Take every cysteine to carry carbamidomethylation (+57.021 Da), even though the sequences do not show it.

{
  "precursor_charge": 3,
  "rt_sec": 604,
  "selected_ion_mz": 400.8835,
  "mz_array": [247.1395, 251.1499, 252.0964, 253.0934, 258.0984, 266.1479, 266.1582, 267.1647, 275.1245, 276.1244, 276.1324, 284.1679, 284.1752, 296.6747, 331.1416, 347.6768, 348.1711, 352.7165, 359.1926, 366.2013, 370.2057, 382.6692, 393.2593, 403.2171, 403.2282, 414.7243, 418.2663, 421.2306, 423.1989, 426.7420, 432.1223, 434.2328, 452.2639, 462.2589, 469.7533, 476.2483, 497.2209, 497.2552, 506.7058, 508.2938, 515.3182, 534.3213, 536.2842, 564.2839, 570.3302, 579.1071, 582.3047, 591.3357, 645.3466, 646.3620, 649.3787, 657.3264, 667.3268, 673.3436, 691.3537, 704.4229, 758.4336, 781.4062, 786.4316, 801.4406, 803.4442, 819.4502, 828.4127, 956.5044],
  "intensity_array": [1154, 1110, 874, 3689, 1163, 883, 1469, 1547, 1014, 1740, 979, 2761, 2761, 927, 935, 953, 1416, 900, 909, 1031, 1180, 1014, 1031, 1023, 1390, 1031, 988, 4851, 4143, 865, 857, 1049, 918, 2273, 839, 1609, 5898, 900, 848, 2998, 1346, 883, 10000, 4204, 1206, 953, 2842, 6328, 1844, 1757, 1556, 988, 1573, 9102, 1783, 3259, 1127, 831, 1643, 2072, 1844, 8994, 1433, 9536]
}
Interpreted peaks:
ion	m/z
y8	956.5044
y7	819.4502
y5	591.3357
b4	497.2209
y3	421.2306
int. HDIG	423.1989
y6	704.4229
y2	284.1752
y7-H2O	801.4406
b6	667.3268
y6^2	352.7165
y4	534.3213
y8-H2O^2	469.7533
Best hit: MLHDIGLHHK - 0.99
Elemental formula: C53H85N17O13S
Theoretical neutral mass: 1199.6233 Da
Explained intensity: 37%
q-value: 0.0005
Order taken from the database: M1-L2, H9-K10

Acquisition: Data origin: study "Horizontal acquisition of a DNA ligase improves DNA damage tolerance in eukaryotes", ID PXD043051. The sample comes from Adineta vaga. Sample details: material: whole animal soluble protein extract. For digestion, trypsin was used. The instrument used was timsTOF Pro.